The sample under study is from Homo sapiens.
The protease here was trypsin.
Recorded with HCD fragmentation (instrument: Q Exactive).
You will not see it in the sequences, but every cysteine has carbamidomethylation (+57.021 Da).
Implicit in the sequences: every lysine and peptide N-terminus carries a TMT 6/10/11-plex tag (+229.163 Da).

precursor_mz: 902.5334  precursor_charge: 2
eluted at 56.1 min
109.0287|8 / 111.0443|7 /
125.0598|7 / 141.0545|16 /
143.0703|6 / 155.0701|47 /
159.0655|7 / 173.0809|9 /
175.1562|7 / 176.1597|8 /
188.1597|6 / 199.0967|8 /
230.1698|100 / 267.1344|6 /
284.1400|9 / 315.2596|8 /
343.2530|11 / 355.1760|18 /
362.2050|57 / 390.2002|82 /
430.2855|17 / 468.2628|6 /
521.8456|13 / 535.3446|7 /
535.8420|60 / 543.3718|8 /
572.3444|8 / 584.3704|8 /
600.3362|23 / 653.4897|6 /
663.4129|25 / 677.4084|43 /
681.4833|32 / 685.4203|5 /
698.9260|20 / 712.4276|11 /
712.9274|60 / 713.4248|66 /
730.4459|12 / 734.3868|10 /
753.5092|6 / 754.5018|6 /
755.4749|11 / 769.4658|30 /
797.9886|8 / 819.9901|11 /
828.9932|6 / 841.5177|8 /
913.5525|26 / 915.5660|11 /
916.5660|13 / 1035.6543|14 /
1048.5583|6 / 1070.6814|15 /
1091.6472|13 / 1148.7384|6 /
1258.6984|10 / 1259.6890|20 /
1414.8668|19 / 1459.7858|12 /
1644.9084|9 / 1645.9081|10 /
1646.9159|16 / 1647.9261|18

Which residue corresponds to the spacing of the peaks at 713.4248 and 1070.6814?
gap=357.2566; residue=lysine (K) with a TMT 6/10/11-plex tag; residue mass=357.2579

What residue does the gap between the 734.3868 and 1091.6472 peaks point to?
Gap of 357.2604 observed, consistent with residue mass 357.2579 for lysine (K) with a TMT 6/10/11-plex tag.

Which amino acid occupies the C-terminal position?
F, that is, phenylalanine.

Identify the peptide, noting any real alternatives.
CPLLKPWALTF
Estimated confidence: very strong, 99%

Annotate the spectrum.
267.1344 y2 +TF
734.3868 y6
1091.6472 y7 +K
1414.8668 y10 +PLL
390.2002 b1 +C
600.3362 b3 +PL
713.4248 b4 +L
1070.6814 b5 +K
535.8420 b5++
584.3704 b6++ +P
677.4084 b7++ +W
712.9274 b8++ +A
769.4658 b9++ +L
819.9901 b10++ +T
698.9260 y10-H2O++
362.2050 a1
572.3444 a3
284.1400 internal PW
355.1760 internal PWA
468.2628 internal PWAL
681.4833 internal PLLK
230.1698 intact tag

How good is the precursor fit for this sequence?
The error is 0.0 ppm, given a calculated m/z of 902.5334.